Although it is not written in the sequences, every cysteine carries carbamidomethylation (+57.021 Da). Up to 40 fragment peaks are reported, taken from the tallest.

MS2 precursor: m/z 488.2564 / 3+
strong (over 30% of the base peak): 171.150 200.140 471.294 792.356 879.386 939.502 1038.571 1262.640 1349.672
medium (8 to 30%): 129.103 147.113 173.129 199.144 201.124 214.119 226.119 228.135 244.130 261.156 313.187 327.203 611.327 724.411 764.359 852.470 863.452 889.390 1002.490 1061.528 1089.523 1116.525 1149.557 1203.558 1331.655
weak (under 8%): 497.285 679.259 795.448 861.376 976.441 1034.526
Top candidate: LSIDRYEDPLNK
Estimated confidence: secure, 99%
Modified residues: none
Formula: C64H103N17O22
Calculated mass: 1461.7464 Da
Mass error: +0.7 ppm
Intensity explained: 38%
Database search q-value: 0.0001
Protein: Malic enzyme (LOC113492630, A0A7E5VCH9)
Location: 120-131
Organism: Trichoplusia ni
Stretches of unproven order: R5-D8
Annotation: 129.103 [y1-H2O], 147.113 [y1], 173.129 [a2], 201.124 [b2], 244.130 [y2-NH3], 261.156 [y2], 471.294 [y4], 1034.526 [y8], 1061.528 [a9], 1089.523 [b9], 1149.557 [y9], 1262.640 [y10], 1331.655 [y11-H2O], 1349.672 [y11]

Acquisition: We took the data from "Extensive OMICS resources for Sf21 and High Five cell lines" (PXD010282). The study covers Spodoptera frugiperda and Trichoplusia ni. The sample: strain: High Five; material: cells; extract: tryptic peptides, high pH reversed-phase prefractionated; method: MaxQuant Andromeda peak list, HCD FTMS. Enzyme used for proteolysis: trypsin. Charge deconvolution was applied to those fragments whose charge was readable.